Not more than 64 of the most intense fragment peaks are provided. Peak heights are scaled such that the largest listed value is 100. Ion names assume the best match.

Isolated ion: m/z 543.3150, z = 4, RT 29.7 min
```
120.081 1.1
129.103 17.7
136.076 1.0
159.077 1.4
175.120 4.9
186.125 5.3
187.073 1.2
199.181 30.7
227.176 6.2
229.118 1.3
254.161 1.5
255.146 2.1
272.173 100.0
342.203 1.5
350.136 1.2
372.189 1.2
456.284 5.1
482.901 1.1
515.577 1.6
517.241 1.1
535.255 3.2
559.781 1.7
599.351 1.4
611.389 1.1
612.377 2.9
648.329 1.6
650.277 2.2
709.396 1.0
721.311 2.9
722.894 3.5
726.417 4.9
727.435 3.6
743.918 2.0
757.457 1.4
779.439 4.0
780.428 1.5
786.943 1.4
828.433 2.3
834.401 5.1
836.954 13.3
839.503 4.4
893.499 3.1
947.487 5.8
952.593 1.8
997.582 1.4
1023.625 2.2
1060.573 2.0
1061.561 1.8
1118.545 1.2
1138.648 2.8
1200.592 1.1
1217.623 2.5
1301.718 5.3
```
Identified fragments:
175.12 y1
272.17 y2
599.35 y5
997.58 y9
612.38 y11(2+)
786.94 y14(2+)
227.18 b2
342.20 b3
947.49 b9
1060.57 b10
254.16 y2-H2O
255.15 y2-NH3
199.18 a2
159.08 int(DA-CO)
186.13 int(GK)
187.07 int(DA)
229.12 int(ID)
350.14 int(YDA)
372.19 int(DAGK)
456.28 int(KVID)
136.08 imm Y
Shortlist:
- LIDAGKYDAIINGVKVIDPR	high, 99%
PTMs: none
Chemical formula: C98H164N26O29
Calculated mass: 2169.2158 Da
Precursor error: +7.0 ppm
Intensity explained: 63%
Cleavages seen: 9 of 19
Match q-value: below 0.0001
Neutral mass: 2169.231 Da
Residues whose order the peaks leave open: A4-K6, Y7-A9, N12-K15, V16-D18

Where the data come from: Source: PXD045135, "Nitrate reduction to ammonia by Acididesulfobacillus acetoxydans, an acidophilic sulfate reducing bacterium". Sampled organism(s): Acididesulfobacillus acetoxydans. The sample: strain: DSM 29876; material: cells; medium: anoxic basal medium with glycerol and yeast extract; time: mid-exponential phase; treatment: nitrate as electron acceptor (20 mM nitrate). Enzyme used for proteolysis: trypsin. The mass spectrometer used was Orbitrap Exploris 480, with HCD as the fragmentation method.